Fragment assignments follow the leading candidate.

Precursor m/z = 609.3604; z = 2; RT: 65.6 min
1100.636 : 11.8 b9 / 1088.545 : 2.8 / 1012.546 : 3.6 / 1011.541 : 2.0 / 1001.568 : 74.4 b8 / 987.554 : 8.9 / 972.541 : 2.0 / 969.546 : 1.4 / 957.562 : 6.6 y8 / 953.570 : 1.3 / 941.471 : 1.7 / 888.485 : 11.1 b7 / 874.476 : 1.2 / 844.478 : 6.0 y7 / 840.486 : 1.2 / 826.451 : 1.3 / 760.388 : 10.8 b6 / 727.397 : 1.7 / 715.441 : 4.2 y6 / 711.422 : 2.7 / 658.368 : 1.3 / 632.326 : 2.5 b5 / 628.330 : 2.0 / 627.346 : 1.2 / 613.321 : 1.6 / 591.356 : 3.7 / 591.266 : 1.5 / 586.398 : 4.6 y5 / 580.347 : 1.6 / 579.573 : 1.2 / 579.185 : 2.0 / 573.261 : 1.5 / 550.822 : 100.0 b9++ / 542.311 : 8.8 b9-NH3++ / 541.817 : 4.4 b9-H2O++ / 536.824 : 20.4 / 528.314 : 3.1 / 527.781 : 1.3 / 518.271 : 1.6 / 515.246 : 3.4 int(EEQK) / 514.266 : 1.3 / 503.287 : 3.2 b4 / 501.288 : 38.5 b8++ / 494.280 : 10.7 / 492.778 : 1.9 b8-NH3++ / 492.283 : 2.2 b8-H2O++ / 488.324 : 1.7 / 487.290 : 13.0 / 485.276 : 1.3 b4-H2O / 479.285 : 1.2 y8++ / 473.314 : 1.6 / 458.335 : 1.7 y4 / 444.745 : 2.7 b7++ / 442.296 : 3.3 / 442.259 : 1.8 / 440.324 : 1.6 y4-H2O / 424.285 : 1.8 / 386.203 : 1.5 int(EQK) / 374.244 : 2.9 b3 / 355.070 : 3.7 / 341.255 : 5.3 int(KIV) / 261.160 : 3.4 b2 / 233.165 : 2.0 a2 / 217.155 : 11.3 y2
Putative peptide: FLIEEQKIVV - 99%
PTMs: none; Theoretical neutral mass: 1216.7067 Da; Precursor error: -0.4 ppm; Share of listed intensity explained: 74%; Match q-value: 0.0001; Protein: Large ribosomal subunit protein eL34 (RPL34, P49207); Species: Homo sapiens; Order not fixed by the main ion series: F1-L2
Another precursor seems to contribute: KFDDIRIYF (2+, m/z 608.82): 711.422 is y5, 826.451 is y6, 941.471 is y7, 1088.545 is y8

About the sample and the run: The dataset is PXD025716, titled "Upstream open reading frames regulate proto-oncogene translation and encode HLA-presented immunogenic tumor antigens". Derived from Homo sapiens. Experimental condition: material: CD34-enriched hematopoietic progenitor cells from mobilized blood; clinical group: benign (no hematological malignancy); extract: HLA class I peptides (W6/32 immunoaffinity); method: nano-LC-MS/MS, Orbitrap Fusion Lumos, CID, positive. The peptides were measured without protease digestion. The spectra were recorded with CID fragmentation.